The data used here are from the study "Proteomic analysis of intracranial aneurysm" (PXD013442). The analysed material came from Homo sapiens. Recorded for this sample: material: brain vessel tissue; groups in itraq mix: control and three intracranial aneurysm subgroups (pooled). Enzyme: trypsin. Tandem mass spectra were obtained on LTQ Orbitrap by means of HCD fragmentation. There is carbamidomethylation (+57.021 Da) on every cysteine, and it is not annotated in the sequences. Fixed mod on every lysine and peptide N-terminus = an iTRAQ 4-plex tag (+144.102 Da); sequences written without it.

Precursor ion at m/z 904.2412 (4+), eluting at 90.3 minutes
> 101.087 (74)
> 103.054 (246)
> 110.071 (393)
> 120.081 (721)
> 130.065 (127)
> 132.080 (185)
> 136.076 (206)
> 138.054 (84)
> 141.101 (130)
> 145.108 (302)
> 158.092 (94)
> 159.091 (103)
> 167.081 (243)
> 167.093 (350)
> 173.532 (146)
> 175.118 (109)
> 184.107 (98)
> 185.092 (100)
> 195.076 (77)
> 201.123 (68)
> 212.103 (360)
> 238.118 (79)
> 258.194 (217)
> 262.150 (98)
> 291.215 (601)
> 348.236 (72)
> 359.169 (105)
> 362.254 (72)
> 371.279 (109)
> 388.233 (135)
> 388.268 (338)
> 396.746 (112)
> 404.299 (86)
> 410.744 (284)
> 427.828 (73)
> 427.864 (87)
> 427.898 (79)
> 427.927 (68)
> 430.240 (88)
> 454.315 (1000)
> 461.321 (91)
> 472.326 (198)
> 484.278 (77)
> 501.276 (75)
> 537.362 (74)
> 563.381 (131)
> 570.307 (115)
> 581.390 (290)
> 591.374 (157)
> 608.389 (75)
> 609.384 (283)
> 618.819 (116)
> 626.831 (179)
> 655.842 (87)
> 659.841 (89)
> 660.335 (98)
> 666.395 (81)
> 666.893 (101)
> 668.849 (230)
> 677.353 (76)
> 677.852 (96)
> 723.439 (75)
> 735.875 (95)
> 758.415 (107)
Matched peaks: 110.071 -> imm H, 120.081 -> imm F, 145.108 -> whole tag, 158.092 -> y1-NH3, 167.081 -> internal SP-H2O, 175.118 -> y1, 184.107 -> internal PN-CO, 185.092 -> internal SP, 201.123 -> internal LS, 212.103 -> internal PN, 258.194 -> b1, 262.150 -> y2, 359.169 -> y3-NH3, 371.279 -> b2, 410.744 -> b6++, 454.315 -> b3-H2O, 472.326 -> b3, 484.278 -> b7++, 581.390 -> a4, 591.374 -> b4-H2O, 609.384 -> b4, 626.831 -> b10++, 668.849 -> b11-NH3++, 677.353 -> b11++, 677.852 -> b11++ isotope, 758.415 -> y7
Best hit: IITHPNFNGNTLDNDIM(+15.99)LIKLSSPATLNSR, 90%
Formula: C152[13C]6H261N43[15N]2O49S | Protein match: Trypsin (P00761) | Stretches of unproven order: P5-N6, N8-N10, L12-S23, P24-N28